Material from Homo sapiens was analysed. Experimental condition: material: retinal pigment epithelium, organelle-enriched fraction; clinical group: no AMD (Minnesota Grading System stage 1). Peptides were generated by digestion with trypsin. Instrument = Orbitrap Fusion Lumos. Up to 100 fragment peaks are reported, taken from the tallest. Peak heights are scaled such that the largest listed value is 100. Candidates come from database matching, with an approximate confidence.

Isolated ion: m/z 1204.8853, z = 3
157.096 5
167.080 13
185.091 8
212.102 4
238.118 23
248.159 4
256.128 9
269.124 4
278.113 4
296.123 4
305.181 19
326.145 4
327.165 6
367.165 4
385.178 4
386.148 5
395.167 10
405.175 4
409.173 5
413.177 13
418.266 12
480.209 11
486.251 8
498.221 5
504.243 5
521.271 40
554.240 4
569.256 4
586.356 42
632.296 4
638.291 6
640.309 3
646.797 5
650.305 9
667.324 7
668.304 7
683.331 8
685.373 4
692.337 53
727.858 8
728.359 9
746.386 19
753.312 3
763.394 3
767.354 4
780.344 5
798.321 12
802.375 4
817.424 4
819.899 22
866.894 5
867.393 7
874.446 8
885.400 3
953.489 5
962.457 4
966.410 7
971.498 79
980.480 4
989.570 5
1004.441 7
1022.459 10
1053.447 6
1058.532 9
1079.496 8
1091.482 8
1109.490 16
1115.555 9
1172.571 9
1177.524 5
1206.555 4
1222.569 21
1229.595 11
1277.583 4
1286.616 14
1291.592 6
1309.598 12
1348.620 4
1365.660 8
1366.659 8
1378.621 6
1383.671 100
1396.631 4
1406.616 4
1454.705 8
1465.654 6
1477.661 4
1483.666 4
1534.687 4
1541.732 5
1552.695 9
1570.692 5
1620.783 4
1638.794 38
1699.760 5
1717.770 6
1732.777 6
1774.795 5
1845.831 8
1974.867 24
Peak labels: int. PS-CO (157.096), int. PS-H2O (167.080), int. PS (185.091), int. PGG (212.102), int. PSA-H2O (238.118), y2+ (248.159), int. PSA (256.128), int. PGGG (269.124), y3+ (305.181), int. PGGGG (326.145), int. PSAA (327.165), int. PGAC[+57.0215] (386.148), int. FGAE (405.175), b4-H2O+ (409.173), int. PGGGGS (413.177), y4+ (418.266), b5-H2O+ (480.209), y10++ (486.251), b5+ (498.221), int. PGAC[+57.0215]PA (554.240), b6+ (569.256), y6+ (586.356), b13-NH3++ (646.797), y16-H2O++ (683.331), y16++ (692.337), y17++ (727.858), y17++ isotope (728.359), y7+ (746.386), b8-H2O+ (780.344), y8+ (817.424), y19++ (819.899), b9-H2O+ (867.393), y9+ (874.446), b9+ (885.400), y10-H2O+ (953.489), y10+ (971.498), b10-H2O+ (1004.441), b10+ (1022.459), y11+ (1058.532), b11-H2O+ (1091.482), b11+ (1109.490), y12+ (1115.555), y13+ (1172.571), b12+ (1222.569), y14+ (1229.595), y15+ (1286.616), b13-H2O+ (1291.592), b13+ (1309.598), y16-H2O+ (1365.660), y16-NH3+ (1366.659), b14-H2O+ (1378.621), y16+ (1383.671), b14+ (1396.631), y17+ (1454.705), b15-H2O+ (1465.654), b15+ (1483.666), y18+ (1541.732), b16-H2O+ (1552.695), b16+ (1570.692), y19-H2O+ (1620.783), y19+ (1638.794), b17-H2O+ (1699.760), b17+ (1717.770), b18+ (1774.795), b19+ (1845.831), b20+ (1974.867)
Sequence: [+42.0106]-AEPSAATQSHSISSSSFGAEPSAPGGGGSPGAC[+57.0215]PALGTK 99%
PTMs: acetylation on the N-terminus and carbamidomethylation on C33
Calculated mass: 3611.6434 Da
Precursor mass error: -2.6 ppm
Taxon: Homo sapiens
Measured neutral mass: 3611.634 Da
Residues whose order the peaks leave open: A1-A5, T7-S9, P34-A35, T38-K39